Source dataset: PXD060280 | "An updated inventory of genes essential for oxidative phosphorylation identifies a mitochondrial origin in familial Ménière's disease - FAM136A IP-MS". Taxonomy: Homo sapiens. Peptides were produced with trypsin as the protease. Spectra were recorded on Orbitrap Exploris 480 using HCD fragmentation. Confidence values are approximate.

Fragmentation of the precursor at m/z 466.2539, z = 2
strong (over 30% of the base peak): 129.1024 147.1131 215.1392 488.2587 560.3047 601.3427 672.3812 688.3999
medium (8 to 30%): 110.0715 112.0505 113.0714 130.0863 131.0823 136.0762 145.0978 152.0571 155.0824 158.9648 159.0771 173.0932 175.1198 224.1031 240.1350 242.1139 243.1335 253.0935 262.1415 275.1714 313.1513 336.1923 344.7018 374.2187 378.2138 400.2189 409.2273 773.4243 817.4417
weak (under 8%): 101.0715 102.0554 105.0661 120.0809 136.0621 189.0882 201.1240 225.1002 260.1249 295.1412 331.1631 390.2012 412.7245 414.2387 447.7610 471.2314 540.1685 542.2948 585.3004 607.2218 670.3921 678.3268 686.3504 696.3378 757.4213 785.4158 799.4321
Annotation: y(1) +R 175.1198, y(3) +AQ 374.2187, y(4) +N 488.2587, y(5) +I 601.3427, y(6) +A 672.3812, y(7) +T 773.4243, b(2) +AS 159.0771, b(3) +T 260.1249, b(4) +A 331.1631, y(4)-NH3 471.2314, y(7)-H2O(2+) 378.2138, b(3)-H2O 242.1139, b(4)-H2O 313.1513, a(2) 131.0823, internal TAIN 400.2189, imm Q 101.0715
First choice: ASTAINAQR - 99%
Formula: C37H66N14O14 | Monoisotopic mass: 930.4883 Da | Mass error: +5.3 ppm | Cleavages seen: 6 of 8 | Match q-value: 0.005 | Specificity: one end was not made by the enzyme